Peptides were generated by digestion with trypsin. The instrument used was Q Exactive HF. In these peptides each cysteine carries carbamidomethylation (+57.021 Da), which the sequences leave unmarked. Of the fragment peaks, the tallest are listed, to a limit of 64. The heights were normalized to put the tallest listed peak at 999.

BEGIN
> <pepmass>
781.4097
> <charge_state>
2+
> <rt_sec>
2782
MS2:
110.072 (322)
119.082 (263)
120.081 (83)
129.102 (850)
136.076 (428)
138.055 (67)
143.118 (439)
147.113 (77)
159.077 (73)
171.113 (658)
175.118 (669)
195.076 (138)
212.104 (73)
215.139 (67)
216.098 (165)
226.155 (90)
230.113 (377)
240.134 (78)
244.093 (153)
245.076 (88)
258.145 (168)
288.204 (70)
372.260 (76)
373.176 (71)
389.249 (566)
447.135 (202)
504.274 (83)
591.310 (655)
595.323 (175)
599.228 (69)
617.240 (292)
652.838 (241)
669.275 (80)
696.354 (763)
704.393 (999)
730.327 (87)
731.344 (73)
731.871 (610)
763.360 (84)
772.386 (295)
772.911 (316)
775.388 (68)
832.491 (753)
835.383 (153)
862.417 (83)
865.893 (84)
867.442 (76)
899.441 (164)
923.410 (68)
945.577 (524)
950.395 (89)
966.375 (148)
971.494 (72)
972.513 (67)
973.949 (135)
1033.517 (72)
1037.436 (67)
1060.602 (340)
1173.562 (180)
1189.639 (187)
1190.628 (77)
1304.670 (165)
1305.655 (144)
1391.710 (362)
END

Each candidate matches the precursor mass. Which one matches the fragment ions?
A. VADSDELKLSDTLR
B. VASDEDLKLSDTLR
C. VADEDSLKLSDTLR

B; VASDEDLKLSDTLR.

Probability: 99%
Explained peaks: 143.118 = a2; 159.077 = internal-AS; 171.113 = b2; 175.118 = y1; 215.139 = internal-TL; 240.134 = b3-H2O; 245.076 = internal-DE; 258.145 = b3; 288.204 = y2; 373.176 = b4; 389.249 = y3; 447.135 = internal-SDED; 504.274 = y4; 591.310 = y5; 595.323 = y10^2; 599.228 = b6-H2O; 617.240 = b6; 652.838 = y11^2; 696.354 = y12^2; 704.393 = y6; 730.327 = b7; 731.871 = y13^2; 832.491 = y7; 945.577 = y8; 971.494 = b9; 1060.602 = y9; 1173.562 = b11; 1189.639 = y10; 1304.670 = y11; 1391.710 = y12